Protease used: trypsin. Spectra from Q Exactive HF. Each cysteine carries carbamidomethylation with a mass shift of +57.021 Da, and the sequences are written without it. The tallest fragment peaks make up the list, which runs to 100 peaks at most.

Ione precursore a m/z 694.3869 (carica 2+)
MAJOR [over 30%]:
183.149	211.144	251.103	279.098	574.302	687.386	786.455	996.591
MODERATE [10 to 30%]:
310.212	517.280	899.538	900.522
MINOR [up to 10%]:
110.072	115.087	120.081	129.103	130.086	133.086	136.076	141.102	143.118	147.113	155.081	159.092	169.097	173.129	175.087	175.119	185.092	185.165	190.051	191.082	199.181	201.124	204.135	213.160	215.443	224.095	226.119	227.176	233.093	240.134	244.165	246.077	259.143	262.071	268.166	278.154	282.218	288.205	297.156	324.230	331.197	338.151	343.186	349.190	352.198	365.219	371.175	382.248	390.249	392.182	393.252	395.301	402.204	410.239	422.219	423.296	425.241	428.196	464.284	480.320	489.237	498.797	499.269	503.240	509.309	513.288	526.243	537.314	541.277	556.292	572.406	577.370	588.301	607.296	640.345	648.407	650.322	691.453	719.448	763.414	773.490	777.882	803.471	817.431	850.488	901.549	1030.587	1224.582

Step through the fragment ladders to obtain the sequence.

A neutral mass of 1386.759 Da follows from the precursor at m/z 694.3869 with charge 2+.

y series, C-terminal residue first, counted from water plus a proton (19.018):
y1 147.113: +128.095 = K
y2 278.154: +131.041 = M
y3 349.190: +71.036 = A
y5 517.280: +168.090 = perhaps A + P (order unknown)
y6 574.302: +57.022 = G
y7 687.386: +113.084 = L/I
y8 786.455: +99.069 = V
y9 899.538: +113.083 = L/I
y10 996.591: +97.053 = P
How far from the last y ion to MH+? 391.18 = an unresolved gap

b ions, from the N-terminus, starting at a proton (1.007):
b2 279.098: +278.091 = perhaps D + Y, or F + M, or M + M(+15.99) (order unknown)
b3 392.182: +113.084 = L/I
b4 489.237: +97.055 = P

Together the steps give (278.091 Da)LPLVLG(168.090 Da)AMK, with each open stretch written as its mass. L stands for leucine or isoleucine, which have the same mass.

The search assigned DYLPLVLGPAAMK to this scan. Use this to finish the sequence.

Gap 278.091 -> DY (278.090)
Gap 168.090 -> PA (168.090)
Whole peptide: calculated 1386.758 Da, measured 1386.759.

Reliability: near certain, 99%
Fragment matches: y1-H2O = 129.103, y1-NH3 = 130.086, immonium Y = 136.076, internal PA-CO = 141.102, y1 = 147.113, internal GP = 155.081, internal PA = 169.097, internal LP-CO = 183.149, internal LV-CO = 185.165, internal LP = 211.144, internal LV = 213.160, internal GPA = 226.119, internal PAA = 240.134, a2 = 251.103, internal LGP = 268.166, y2 = 278.154, b2 = 279.098, internal GPAA = 297.156, internal PLV = 310.212, internal LPL = 324.230, y3 = 349.190, internal PAAM = 371.175, b3 = 392.182, internal LPLV = 423.296, internal PLVLG = 480.320, b4 = 489.237, y10++ = 498.797, y5 = 517.280, y6 = 574.302, internal PLVLGP = 577.370, y7 = 687.386, y8 = 786.455, y9 = 899.538, y10 = 996.591